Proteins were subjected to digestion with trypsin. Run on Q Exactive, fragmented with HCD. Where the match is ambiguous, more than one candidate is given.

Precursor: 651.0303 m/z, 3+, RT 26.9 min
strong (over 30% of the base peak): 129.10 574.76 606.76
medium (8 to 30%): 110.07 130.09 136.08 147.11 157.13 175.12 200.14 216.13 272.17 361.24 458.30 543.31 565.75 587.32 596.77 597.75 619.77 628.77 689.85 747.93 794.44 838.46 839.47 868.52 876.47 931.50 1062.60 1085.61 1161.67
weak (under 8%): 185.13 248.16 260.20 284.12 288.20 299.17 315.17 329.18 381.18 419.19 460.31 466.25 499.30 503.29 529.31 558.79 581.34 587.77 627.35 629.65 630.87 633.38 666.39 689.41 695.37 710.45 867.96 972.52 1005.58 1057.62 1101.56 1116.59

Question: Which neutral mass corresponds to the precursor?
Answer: In daltons, 1950.069, from (m/z − 1.00728) × 3.

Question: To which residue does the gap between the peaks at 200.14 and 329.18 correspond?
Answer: The difference is 129.04, which corresponds to glutamate (E), residue mass 129.04.

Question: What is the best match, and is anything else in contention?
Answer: {"AKEQYAVVGHSAHIVTLK": 0.99}

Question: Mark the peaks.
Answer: imm(H) 110.07 | y1-H2O 129.10 | y1-NH3 130.09 | imm(Y) 136.08 | y1 147.11 | b2 200.14 | y2 260.20 | b3 329.18 | y3 361.24 | y4 460.31 | y9++ 503.29 | y11++ 581.34 | y17+++ 627.35 | y12++ 630.87 | y13++ 666.39 | b13++ 689.85 | y6 710.45 | y14++ 747.93 | y16-NH3++ 867.96 | y8 868.52 | y16++ 876.47 | y9 1005.58 | y10 1062.60 | y11 1161.67
Probable co-eluting peptide: AINAHVNLGYTK (2+), giving b2 185.13 | y2 248.16 | b3 299.17 | y6 695.37 | y7 794.44 | y8 931.50